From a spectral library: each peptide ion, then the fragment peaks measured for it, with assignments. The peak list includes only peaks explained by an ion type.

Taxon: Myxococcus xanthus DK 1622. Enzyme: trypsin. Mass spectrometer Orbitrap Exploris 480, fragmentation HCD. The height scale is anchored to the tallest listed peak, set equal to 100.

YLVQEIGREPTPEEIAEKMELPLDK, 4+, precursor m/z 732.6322
884.461 <100.0> "y23^3"
277.155 <99.7> "b2"
851.443 <72.9> "y22^3"
808.755 <37.6> "y21^3"
472.276 <32.0> "y4"
728.374 <29.2> "precursor-NH3^4"
821.423 <28.6> "b14^2"
845.443 <26.8> "y7"
766.068 <23.3> "y20^3+i"
922.161 <20.4> "y24^3"
262.140 <17.6> "y2"
1173.621 <15.7> "y10"
765.730 <14.5> "y20^3"
920.465 <12.4> "y16^2"
728.036 <11.4> "y19^3"
585.365 <11.0> "y5"
376.225 <10.8> "b3"
1088.578 <9.6> "b9"
356.147 <9.5> "PEE internal"
1102.581 <9.2> "y9"
973.540 <9.0> "y8"
357.176 <8.8> "VQE internal"
545.295 <8.1> "b9^2+i"
487.778 <8.0> "y8^2+i"
911.466 <7.9> "y16-H2O^2"
544.793 <7.7> "b9^2"
708.375 <7.7> "y12^2"
487.272 <7.5> "y8^2"
326.172 <7.1> "PLD internal"
587.319 <7.1> "y10^2"
714.394 <7.0> "y6"
643.860 <6.8> "y11^2"
812.424 <6.5> "y14-H2O^2"
1287.694 <6.0> "b11+i"
1286.691 <5.8> "b11"
1148.102 <5.7> "y20^2"
1212.624 <5.6> "y21^2"
258.109 <5.1> "QE internal"
Confidence: 0.99

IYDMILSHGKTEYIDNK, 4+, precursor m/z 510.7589
261.157 <100.0> "y2"
759.403 <76.5> "y13^2"
646.318 <71.1> "y11^2"
703.364 <66.3> "y12^2+i"
702.862 <59.1> "y12^2"
882.434 <55.8> "y7"
824.928 <38.6> "y14^2"
602.801 <26.6> "y10^2"
818.421 <25.7> "b7-H2O"
410.137 <21.8> "YDM internal"
376.184 <20.8> "y3"
Confidence: 0.99

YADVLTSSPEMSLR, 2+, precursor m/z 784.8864
1007.482 <100.0> "y9"
1120.567 <67.3> "y10"
350.134 <61.3> "b3"
906.435 <53.6> "y8"
732.370 <31.9> "y6"
421.208 <31.0> "a4"
819.401 <27.9> "y7"
449.203 <19.7> "b4"
286.139 <11.2> "ADV internal"
1334.664 <10.5> "y12"
1219.635 <9.5> "y11"
534.293 <8.6> "a5"
562.286 <7.7> "b5"
1102.549 <6.1> "y10-H2O"
Confidence: 0.99

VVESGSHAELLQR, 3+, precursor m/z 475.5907
613.809 <100.0> "y11^2"
604.805 <92.4> "y11-H2O^2"
549.290 <57.5> "y10^2"
663.346 <52.7> "y12^2"
729.425 <48.6> "y6"
303.177 <35.8> "y2"
433.747 <33.4> "y7^2"
505.775 <29.8> "y9^2"
658.389 <26.1> "y5"
416.260 <21.6> "y3"
286.151 <14.9> "y2-NH3"
529.348 <14.7> "y4"
866.492 <14.7> "y7"
477.263 <11.0> "y8^2"
540.286 <6.8> "y10-H2O^2"
Confidence: 0.90

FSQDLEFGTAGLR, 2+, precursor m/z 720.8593
850.441 <100.0> "y8"
574.333 <73.3> "y6"
1078.555 <70.3> "y10"
963.527 <52.6> "y9"
478.192 <22.4> "b4"
594.807 <21.5> "y11-H2O^2"
704.372 <16.8> "y7-NH3"
1206.612 <15.2> "y11"
345.155 <13.7> "b3-H2O"
345.223 <13.0> "y3"
517.308 <10.8> "y5"
416.265 <10.7> "y4"
1293.640 <10.3> "y12"
357.178 <8.8> "QDL internal"
358.163 <8.8> "DLE internal"
Confidence: 0.99